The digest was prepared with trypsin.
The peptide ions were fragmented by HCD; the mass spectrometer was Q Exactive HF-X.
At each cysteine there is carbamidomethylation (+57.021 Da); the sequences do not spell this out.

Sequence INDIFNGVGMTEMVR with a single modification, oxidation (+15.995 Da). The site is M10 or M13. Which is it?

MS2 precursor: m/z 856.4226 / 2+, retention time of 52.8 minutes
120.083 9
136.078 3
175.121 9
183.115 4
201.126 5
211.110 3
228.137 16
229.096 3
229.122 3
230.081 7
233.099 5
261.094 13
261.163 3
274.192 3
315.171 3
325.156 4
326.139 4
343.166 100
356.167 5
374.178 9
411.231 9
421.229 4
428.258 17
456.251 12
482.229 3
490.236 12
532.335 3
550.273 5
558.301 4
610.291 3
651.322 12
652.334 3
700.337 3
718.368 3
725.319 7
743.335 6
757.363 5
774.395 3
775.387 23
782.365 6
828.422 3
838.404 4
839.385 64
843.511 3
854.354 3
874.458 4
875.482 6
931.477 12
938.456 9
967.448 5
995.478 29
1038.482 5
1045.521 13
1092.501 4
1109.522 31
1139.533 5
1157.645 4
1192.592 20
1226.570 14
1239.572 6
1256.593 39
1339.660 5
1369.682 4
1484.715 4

INDIFNGVGMTEM[Oxidation]VR, modified at M13. Agreement with y3 at 421.229, y4 at 550.273 and y5 at 651.322 is found for M13 but not for M10.

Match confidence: confident
Ions assigned: 175.121 (y1) | 274.192 (y2) | 421.229 (y3) | 550.273 (y4) | 651.322 (y5) | 782.365 (y6) | 839.385 (y7) | 938.456 (y8) | 995.478 (y9) | 1109.522 (y10) | 1256.593 (y11) | 1369.682 (y12) | 1484.715 (y13) | 228.137 (b2) | 343.166 (b3) | 456.251 (b4) | 774.395 (b7) | 718.368 (y6-64) | 775.387 (y7-64) | 874.458 (y8-64) | 931.477 (y9-64) | 1045.521 (y10-64) | 1092.501 (y10-17) | 1192.592 (y11-64) | 1239.572 (y11-17) | 211.110 (b2-17) | 325.156 (b3-18) | 326.139 (b3-17) | 700.337 (b6-17) | 757.363 (b7-17) | 315.171 (a3) | 428.258 (a4) | 201.126 (DI-28 internal) | 229.122 (DI internal) | 230.081 (ND internal) | 233.099 (MT internal) | 261.163 (IF internal) | 490.236 (NDIF internal) | 120.083 (imm F)
Likely interfering peptide: EMLISTALEDQYGDK [z=2] - 261.094 (b2) | 374.178 (b3) | 482.229 (y4) | 610.291 (y5) | 725.319 (y6) | 967.448 (y8) | 1038.482 (y9) | 1139.533 (y10) | 1226.570 (y11) | 1339.660 (y12)